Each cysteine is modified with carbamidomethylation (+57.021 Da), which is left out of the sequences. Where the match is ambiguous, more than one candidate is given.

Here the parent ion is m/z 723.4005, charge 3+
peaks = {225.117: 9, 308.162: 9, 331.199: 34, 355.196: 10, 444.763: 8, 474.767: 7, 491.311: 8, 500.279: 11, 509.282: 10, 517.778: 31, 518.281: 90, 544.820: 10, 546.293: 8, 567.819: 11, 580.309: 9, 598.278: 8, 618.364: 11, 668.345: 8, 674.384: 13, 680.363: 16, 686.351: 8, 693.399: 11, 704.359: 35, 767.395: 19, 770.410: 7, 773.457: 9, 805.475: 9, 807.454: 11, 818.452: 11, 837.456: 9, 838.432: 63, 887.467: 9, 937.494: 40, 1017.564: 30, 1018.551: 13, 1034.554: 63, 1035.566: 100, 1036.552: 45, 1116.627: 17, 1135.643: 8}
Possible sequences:
  ETIKYSILSVPVASTFTPSK - probable, 90%
PTMs: none | Monoisotopic mass: 2167.1776 Da | Precursor mass error: +0.9 ppm | Intensity explained: 70% | Cleavages seen: 8 of 19 | Measured neutral mass: 2167.180 Da | Residues whose order the peaks leave open: E1-L8, T15-T17, P18-K20
Labelled peaks:
- 331.199: y3
- 355.196: internal PVAS
- 474.767: b8++
- 509.282: b9-H2O++
- 517.778: y10++
- 518.281: b9++
- 567.819: b10++
- 680.363: y6
- 704.359: b6-H2O
- 767.395: y7
- 838.432: y8
- 937.494: y9
- 1017.564: b9-H2O
- 1018.551: b9-NH3
- 1034.554: y10
- 1035.566: b9
- 1116.627: b10-H2O

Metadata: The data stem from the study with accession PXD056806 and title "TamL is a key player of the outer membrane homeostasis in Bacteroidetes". Species: Flavobacterium johnsoniae. Recorded for this sample: medium: CYE medium. The protease here was trypsin. Spectra from timsTOF Pro.